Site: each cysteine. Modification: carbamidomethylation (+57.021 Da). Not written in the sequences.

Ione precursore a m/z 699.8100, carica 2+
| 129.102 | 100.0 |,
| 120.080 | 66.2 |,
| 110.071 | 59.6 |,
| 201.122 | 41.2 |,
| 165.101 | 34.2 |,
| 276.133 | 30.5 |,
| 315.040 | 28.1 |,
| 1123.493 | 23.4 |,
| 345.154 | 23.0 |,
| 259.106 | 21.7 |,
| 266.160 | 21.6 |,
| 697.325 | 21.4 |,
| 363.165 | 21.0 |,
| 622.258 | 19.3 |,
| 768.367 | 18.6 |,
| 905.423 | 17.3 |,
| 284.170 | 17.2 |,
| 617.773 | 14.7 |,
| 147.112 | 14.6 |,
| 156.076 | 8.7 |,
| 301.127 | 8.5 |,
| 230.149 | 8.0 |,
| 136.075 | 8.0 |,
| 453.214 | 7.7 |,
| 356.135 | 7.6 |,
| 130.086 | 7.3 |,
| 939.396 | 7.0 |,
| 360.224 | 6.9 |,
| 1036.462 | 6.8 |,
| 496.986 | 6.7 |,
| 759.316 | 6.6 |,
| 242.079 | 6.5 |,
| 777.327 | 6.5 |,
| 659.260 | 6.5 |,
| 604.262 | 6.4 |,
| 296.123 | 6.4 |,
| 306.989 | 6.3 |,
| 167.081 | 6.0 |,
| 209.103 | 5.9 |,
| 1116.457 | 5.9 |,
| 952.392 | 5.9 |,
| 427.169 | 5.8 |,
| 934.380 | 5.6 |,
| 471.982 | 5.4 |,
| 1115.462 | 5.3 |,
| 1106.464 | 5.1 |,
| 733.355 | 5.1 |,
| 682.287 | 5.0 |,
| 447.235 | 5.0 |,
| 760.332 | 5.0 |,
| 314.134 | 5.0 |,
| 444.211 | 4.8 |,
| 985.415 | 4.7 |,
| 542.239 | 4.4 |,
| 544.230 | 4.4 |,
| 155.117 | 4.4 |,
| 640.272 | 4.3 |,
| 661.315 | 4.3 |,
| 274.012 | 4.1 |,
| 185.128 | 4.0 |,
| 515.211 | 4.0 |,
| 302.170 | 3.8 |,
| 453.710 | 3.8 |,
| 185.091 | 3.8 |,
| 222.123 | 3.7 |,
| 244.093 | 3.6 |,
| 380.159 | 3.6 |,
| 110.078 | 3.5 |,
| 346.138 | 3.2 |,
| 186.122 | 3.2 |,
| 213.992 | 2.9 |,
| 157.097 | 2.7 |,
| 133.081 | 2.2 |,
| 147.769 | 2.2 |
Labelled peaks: 147.112 is y1, 284.170 is y2, 447.235 is y3, 697.325 is y5, 768.367 is y6, 905.423 is y7, 453.214 is y7^2, 1036.462 is y8, 1123.493 is y9, 276.133 is b2, 363.165 is b3, 952.392 is b8, 1115.462 is b9, 129.102 is y1-H2O, 130.086 is y1-NH3, 266.160 is y2-H2O, 444.211 is y7-H2O^2, 1106.464 is y9-NH3, 259.106 is b2-NH3, 345.154 is b3-H2O, 346.138 is b3-NH3, 934.380 is b8-H2O, 209.103 is internal HA, 301.127 is internal YH, 356.135 is internal SMH, 110.071 is H immonium, 120.080 is F immonium, 136.075 is Y immonium, 1116.457 is b9 isotope
Top hit: FQSMHASYYHK
Certainty: very likely, 90%
Modified residues: none; Elemental formula: C64H87N17O17S; Theoretical neutral mass: 1397.6187 Da; Precursor error: -9.4 ppm; Share of listed intensity explained: 62%; Cleavages seen: 8 of 10; Stretches of unproven order: F1-Q2, S7-Y8

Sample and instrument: The sample was prepared from Homo sapiens. For digestion, trypsin was used. Fragmentation: HCD.